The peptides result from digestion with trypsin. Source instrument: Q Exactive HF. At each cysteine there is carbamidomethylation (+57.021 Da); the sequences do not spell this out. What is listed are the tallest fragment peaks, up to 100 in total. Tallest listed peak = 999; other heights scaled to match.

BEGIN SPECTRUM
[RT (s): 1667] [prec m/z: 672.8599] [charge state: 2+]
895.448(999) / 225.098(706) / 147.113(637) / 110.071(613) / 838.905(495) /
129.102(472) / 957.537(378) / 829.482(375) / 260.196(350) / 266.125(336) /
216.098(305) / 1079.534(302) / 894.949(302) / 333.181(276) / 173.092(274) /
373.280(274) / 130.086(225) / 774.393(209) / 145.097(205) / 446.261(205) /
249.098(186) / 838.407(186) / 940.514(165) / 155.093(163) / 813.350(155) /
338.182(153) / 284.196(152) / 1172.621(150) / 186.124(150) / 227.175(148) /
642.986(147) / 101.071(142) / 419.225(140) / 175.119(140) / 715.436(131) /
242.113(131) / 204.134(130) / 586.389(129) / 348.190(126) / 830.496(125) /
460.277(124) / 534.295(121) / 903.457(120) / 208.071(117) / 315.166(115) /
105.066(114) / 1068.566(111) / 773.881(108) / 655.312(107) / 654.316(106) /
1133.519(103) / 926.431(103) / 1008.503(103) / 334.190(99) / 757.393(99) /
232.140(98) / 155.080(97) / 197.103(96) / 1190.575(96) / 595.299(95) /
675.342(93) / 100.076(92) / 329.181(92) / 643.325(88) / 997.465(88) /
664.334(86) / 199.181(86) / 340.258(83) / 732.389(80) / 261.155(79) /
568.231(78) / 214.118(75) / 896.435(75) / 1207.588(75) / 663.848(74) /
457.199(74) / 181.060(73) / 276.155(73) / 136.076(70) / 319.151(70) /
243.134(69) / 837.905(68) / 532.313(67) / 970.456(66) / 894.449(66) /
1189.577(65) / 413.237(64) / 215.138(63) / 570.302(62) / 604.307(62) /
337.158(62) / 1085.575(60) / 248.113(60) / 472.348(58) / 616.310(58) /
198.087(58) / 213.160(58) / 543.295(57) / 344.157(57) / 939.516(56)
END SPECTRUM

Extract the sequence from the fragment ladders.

The precursor ion at m/z 672.8599 carries charge 2+, so its neutral mass is 1343.705 Da.

y series, C-terminal end first, starting from the mass of water plus a proton (19.018):
y1 147.113: +128.095 = K
y2 260.196: +113.083 = L/I
y3 373.280: +113.084 = L/I
y4 472.348: +99.068 = V
y5 586.389: +114.041 = N
y6 715.436: +129.047 = E
y7 829.482: +114.046 = N
y8 957.537: +128.055 = Q
y10 1172.621: +215.084 = a gap that may be N + T, or Q + S (this step gives no order)
From the last y ion to the whole peptide (MH+): 172.09 = a gap that may be A + T (this step gives no order)

From these steps alone: <172.09><215.084>QNENVLLK. Each L may be isoleucine.

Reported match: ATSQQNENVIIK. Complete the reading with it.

AT weighs 172.085, for the gap of 172.09.
SQ weighs 215.091, for the gap of 215.084.
The peptide's calculated mass is 1343.704 Da.

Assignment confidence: very strong
Peak annotations: 101.071 is imm(Q), 129.102 is y1-H2O, 130.086 is y1-NH3, 145.097 is a2, 147.113 is y1, 155.080 is b2-H2O, 173.092 is b2, 242.113 is b3-H2O, 260.196 is y2, 344.157 is int. SQQ, 373.280 is y3, 472.348 is y4, 534.295 is y9-H2O++, 543.295 is y9++, 586.389 is y5, 663.848 is prec-H2O++, 664.334 is prec-NH3++, 715.436 is y6, 829.482 is y7, 939.516 is y8-H2O, 940.514 is y8-NH3, 957.537 is y8, 1068.566 is y9-NH3, 1085.575 is y9, 1172.621 is y10
Another precursor seems to contribute: HQAFEAEIASNK (2+), giving 261.155 is y2, 266.125 is b2, 348.190 is y3, 419.225 is y4, 732.389 is y7, 813.350 is b7, 926.431 is b8, 1008.503 is y9, 1079.534 is y10, 1207.588 is y11